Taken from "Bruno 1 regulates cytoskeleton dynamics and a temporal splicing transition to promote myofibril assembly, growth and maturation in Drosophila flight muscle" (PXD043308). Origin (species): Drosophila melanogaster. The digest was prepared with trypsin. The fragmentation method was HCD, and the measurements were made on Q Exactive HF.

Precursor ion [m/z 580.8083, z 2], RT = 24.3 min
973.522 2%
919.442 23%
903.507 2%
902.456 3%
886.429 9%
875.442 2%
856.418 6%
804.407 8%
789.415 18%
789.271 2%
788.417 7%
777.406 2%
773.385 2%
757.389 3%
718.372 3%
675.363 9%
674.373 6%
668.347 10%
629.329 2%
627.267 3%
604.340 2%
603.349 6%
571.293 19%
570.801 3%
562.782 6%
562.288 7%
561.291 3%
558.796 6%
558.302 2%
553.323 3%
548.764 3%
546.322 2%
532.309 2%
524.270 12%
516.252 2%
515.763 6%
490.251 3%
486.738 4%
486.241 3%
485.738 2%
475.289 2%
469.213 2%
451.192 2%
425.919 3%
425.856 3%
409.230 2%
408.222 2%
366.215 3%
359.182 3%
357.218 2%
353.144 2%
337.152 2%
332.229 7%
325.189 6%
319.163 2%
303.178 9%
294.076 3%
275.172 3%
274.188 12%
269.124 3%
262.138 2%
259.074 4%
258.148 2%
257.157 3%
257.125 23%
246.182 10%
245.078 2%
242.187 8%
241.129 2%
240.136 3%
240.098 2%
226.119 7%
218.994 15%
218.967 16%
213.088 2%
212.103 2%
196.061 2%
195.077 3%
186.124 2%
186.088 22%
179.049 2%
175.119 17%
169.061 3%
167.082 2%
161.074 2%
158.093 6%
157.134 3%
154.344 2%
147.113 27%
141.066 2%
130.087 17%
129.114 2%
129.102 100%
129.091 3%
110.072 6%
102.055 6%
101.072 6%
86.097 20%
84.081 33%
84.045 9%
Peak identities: y1 (147.113) | y2 (275.172) | y4 (475.289) | y5 (546.322) | y6 (675.363) | y7 (804.407) | y8 (919.442) | y9(2+) (524.270) | b2 (242.187) | b3 (357.218) | y1-H2O (129.102) | y1-NH3 (130.087) | y2-NH3 (258.148) | y9-NH3(2+) (515.763) | imm. E-H2O (84.045) | imm. K-NH3 (84.081) | imm. L/I (86.097) | imm. Q (101.072) | imm. E (102.055)
Ranked matches:
- LKDEEASLQK (confidence 90%)
Elemental formula: C49H85N13O19
Precursor error: -5.5 ppm
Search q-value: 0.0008
Species: Drosophila melanogaster
Observed mass: 1159.602 Da
Stretches of unproven order: S7-L8